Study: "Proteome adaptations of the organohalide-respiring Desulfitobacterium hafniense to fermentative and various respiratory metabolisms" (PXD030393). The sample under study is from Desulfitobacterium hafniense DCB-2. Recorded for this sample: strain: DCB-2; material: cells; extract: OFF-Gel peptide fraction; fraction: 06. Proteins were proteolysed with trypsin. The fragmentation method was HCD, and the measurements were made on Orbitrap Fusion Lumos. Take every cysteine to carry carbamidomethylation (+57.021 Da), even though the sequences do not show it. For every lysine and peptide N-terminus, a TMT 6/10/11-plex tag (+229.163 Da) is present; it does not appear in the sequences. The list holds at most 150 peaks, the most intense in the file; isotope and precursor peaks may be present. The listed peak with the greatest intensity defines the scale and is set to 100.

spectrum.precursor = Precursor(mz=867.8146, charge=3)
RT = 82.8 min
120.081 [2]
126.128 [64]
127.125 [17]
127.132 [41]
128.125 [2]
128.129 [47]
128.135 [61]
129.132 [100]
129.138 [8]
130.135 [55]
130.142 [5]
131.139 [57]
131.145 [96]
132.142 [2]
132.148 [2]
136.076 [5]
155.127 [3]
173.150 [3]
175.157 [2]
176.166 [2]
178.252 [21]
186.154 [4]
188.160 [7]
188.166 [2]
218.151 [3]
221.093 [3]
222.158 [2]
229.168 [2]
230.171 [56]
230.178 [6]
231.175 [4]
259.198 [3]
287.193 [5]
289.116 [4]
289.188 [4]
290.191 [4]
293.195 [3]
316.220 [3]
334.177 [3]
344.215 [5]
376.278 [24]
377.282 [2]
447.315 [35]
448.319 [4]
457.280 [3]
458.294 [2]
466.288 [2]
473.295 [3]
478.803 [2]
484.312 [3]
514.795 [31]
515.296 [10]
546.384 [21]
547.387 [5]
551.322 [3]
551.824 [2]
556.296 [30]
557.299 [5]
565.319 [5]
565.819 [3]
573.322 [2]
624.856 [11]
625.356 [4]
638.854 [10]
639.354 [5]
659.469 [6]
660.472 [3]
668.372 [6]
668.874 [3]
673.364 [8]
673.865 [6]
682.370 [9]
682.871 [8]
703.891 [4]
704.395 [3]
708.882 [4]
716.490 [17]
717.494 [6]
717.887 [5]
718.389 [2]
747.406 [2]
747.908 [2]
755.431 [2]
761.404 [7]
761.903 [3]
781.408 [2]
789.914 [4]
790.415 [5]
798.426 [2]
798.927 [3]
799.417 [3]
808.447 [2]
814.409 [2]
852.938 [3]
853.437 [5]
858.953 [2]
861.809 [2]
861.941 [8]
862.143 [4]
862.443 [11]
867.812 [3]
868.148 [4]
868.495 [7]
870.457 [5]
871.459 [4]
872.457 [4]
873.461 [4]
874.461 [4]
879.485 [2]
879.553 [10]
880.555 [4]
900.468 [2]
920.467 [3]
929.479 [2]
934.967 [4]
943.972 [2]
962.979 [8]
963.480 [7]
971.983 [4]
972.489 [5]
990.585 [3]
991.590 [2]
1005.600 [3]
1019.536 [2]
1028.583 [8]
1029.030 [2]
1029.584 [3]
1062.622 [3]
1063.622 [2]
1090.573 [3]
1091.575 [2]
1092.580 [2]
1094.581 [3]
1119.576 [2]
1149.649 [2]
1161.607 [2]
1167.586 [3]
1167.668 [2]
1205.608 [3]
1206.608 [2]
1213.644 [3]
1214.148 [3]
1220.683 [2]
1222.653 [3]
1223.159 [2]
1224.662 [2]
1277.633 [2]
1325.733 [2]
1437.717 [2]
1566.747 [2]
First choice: no peptide assigned